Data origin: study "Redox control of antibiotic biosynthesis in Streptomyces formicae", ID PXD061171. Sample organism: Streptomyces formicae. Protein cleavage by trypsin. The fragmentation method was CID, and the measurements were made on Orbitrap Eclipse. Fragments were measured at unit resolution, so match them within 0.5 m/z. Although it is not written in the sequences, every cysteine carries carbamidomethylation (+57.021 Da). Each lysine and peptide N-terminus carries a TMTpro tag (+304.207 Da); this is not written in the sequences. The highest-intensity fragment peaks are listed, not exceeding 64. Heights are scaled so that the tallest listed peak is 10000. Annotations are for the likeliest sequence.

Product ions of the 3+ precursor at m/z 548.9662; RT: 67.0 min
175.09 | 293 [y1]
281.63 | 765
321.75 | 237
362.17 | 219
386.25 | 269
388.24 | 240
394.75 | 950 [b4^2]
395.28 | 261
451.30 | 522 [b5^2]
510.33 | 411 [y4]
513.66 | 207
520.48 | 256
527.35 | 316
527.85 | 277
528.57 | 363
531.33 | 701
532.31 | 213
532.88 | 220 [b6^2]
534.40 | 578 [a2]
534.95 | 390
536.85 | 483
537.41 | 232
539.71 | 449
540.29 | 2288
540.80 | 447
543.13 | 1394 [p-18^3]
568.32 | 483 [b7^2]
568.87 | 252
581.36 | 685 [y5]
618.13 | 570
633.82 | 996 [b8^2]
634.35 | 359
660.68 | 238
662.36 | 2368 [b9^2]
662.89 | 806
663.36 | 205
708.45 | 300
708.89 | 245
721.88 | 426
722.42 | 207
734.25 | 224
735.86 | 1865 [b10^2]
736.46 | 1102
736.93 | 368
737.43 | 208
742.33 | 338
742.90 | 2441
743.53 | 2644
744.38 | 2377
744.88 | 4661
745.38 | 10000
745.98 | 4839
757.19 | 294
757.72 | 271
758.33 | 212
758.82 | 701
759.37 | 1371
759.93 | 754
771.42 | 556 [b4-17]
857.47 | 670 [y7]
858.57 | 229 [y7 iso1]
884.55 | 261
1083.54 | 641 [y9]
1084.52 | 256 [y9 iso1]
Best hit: TRPEIYAMGFR
Certainty: 0.99
Modified residues: only the fixed ones; Elemental formula: C68[13C]7H118N18[15N]2O19S; Monoisotopic mass: 1643.8778 Da; Mass error: -0.6 ppm; Explained intensity: 22%; Bond coverage: 8 of 10; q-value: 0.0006; Residues whose order the peaks leave open: T1-R2, P3-E4